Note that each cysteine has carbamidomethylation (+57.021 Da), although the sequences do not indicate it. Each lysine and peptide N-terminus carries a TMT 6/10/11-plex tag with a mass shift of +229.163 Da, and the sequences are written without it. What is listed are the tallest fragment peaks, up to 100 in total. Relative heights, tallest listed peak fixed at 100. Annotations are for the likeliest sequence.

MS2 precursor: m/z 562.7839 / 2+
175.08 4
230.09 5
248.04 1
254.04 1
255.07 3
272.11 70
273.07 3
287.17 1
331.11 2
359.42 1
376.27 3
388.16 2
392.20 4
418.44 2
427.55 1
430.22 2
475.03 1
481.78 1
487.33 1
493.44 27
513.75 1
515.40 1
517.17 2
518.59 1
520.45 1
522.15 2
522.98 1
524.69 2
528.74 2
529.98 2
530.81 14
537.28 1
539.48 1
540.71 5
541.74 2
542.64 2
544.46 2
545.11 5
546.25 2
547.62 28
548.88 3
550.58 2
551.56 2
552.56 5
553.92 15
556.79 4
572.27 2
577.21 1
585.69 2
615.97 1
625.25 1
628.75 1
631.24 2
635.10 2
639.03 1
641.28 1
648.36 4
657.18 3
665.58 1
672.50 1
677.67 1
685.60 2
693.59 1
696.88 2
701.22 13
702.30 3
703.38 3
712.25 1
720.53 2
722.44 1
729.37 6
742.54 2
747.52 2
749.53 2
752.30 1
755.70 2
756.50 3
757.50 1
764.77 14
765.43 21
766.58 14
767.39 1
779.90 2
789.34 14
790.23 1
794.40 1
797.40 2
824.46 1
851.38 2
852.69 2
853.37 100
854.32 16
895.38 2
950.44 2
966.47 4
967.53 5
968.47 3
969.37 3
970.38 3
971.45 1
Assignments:
- 175.08: y1 +R
- 272.11: y2 +P
- 853.37: b5
- 950.44: b6 +P
- 255.07: y2-17
- 331.11: a1
- 553.92: parent-18^2
- 854.32: b5+i
Top candidate: EFEMSPR [0.75] or none of these [0.25]
Neutral mass: 1123.553 Da

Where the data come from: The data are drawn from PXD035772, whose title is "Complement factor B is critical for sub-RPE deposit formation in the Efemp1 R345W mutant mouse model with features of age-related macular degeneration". In terms of species, the sample is from Mus musculus. Proteins were subjected to digestion with trypsin. The spectra come from Orbitrap Fusion Lumos, and fragmentation was by CID. Expect fragment mass errors of up to 0.5 m/z.